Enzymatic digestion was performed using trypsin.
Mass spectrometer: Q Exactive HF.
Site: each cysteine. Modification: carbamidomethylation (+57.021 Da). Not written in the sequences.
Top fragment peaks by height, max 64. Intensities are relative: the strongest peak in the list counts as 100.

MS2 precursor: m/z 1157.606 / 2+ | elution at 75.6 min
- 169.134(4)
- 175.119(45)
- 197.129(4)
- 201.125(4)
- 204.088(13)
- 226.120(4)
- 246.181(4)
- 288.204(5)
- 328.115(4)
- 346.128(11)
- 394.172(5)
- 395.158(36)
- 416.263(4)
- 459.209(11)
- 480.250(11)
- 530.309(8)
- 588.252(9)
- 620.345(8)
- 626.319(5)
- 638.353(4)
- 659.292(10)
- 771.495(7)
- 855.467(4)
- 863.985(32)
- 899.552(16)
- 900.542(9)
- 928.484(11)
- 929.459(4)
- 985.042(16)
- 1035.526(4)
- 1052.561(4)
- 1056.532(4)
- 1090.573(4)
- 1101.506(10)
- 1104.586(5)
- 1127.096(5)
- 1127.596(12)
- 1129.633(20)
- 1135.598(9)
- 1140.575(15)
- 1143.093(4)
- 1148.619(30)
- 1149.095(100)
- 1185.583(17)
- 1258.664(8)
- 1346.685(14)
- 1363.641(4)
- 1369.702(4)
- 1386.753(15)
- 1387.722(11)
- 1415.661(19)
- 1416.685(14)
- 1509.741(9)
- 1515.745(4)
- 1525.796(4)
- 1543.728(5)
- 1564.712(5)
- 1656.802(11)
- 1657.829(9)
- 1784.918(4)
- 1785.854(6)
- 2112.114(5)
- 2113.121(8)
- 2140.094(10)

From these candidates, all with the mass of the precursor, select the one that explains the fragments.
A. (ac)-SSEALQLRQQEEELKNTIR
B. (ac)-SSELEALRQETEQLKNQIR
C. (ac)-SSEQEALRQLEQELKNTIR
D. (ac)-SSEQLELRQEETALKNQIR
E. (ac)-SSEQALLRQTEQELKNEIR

B ((ac)-SSELEALRQETEQLKNQIR).

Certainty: 99%
Labelled peaks: 175.119 = y1+ | 288.204 = y2+ | 328.115 = b3-H2O+ | 346.128 = b3+ | 416.263 = y3+ | 459.209 = b4+ | 530.309 = y4+ | 588.252 = b5+ | 659.292 = b6+ | 771.495 = y6+ | 855.467 = y14-NH3++ | 863.985 = y14++ | 899.552 = y7+ | 928.484 = b8+ | 985.042 = y16++ | 1056.532 = b9+ | 1129.633 = y9+ | 1148.619 = parent-H2O++ | 1149.095 = parent-NH3++ | 1185.583 = b10+ | 1258.664 = y10+ | 1369.702 = y11-NH3+ | 1386.753 = y11+ | 1415.661 = b12+ | 1525.796 = y12-NH3+ | 1543.728 = b13+ | 1656.802 = b14+ | 1784.918 = b15+ | 2112.114 = a18+ | 2113.121 = a18+ M+1 | 2140.094 = b18+